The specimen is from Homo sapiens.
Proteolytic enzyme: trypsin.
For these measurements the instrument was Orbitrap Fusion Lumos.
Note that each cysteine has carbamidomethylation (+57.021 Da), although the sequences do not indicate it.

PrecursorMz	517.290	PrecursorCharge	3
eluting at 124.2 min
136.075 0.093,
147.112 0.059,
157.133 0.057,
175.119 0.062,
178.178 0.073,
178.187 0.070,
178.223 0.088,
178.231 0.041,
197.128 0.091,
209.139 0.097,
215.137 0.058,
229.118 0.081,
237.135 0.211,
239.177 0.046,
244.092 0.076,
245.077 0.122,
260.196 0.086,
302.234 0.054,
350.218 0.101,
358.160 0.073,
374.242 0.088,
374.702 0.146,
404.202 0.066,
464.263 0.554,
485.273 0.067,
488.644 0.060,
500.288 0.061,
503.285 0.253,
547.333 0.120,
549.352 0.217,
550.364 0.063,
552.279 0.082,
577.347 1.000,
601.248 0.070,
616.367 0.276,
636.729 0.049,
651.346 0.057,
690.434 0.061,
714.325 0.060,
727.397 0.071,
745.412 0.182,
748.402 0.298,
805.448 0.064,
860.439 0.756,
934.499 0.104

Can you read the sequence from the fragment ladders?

For the precursor at m/z 517.290 in charge state 3+, the neutral mass is 1548.848 Da.

Start at 19.018 (water plus a proton) and follow the y series from the C-terminus:
y1 147.112: +128.094 = K
y2 260.196: +113.084 = L/I
y3 374.242: +114.046 = N
y4 503.285: +129.043 = E
y5 616.367: +113.082 = L/I
y6 745.412: +129.045 = E
y7 860.439: +115.027 = D
What is left from the last y ion to MH+: 689.42 = a gap, not read here

For the b series, read from the N-terminus and start from a proton (1.007):
b2 237.135: +236.128 = perhaps H + V (order unknown)
b3 350.218: +113.083 = L/I
b4 464.263: +114.045 = N
b5 577.347: +113.084 = L/I
b6 690.434: +113.087 = L/I
b7 805.448: +115.014 = D
b8 934.499: +129.051 = E

Sequence with mass gaps: [gap 236.128]LNLLDELENLK. L = Leu or Ile.

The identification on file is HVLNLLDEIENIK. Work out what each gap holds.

236.128 Da is HV, whose residues add up to 236.127.
Peptide mass: 1548.851 Da (calculated).

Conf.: 99%
Fragment annotation: y1 (147.112), y2 (260.196), y3 (374.242), y4 (503.285), y5 (616.367), y6 (745.412), y7 (860.439), b2 (237.135), b3 (350.218), b4 (464.263), b5 (577.347), b6 (690.434), b7 (805.448), b8 (934.499), y4-H2O (485.273), y6-H2O (727.397), a2 (209.139), a5 (549.352), internal-LD (229.118), internal-EN (244.092), internal-DE (245.077), internal-LDE (358.160)